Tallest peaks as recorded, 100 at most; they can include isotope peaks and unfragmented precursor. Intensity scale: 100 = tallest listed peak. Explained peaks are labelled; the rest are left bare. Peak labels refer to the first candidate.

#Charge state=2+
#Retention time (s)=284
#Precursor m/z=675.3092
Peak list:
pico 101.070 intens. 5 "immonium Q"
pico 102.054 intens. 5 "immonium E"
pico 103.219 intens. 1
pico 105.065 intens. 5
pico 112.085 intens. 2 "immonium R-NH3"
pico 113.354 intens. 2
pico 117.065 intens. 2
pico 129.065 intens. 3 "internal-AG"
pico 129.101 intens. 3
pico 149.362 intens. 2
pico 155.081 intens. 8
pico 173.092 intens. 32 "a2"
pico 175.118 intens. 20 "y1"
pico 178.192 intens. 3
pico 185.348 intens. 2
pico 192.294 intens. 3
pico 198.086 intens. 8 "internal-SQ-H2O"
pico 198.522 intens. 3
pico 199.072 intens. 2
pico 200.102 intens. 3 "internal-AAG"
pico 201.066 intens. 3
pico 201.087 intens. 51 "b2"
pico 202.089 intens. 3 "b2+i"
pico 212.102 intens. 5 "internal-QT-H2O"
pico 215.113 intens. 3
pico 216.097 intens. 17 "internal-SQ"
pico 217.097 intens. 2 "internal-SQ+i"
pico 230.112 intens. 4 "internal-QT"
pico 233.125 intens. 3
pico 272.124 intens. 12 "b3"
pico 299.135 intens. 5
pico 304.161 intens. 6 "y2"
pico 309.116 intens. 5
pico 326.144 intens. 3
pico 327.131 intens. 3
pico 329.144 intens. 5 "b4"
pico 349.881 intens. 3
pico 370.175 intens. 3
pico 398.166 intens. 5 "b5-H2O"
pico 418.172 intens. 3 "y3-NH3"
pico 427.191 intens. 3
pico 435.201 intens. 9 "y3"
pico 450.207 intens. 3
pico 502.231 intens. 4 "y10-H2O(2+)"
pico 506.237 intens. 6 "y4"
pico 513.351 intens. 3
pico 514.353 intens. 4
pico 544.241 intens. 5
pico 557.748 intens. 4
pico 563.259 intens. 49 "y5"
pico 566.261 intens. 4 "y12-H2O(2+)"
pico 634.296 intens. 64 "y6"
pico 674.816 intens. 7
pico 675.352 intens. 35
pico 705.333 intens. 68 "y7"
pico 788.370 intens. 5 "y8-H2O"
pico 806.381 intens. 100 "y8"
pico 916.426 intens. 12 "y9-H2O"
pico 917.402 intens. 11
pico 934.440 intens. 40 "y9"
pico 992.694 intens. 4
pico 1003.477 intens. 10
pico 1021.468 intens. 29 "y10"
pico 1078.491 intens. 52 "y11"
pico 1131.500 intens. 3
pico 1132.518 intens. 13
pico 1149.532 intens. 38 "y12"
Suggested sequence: AEAGSQTAAGAMER, 0.99
PTMs: none; Chemical formula: C52H88N18O22S; Calculated monoisotopic mass: 1348.6041 Da; Matched intensity: 80%; Bonds covered: 12 of 13; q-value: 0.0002; Order taken from the database: A1-E2

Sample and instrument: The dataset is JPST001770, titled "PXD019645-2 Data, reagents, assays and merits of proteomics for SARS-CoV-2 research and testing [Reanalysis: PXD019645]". Enzyme used for proteolysis: trypsin. Spectrometer: Orbitrap Fusion Lumos.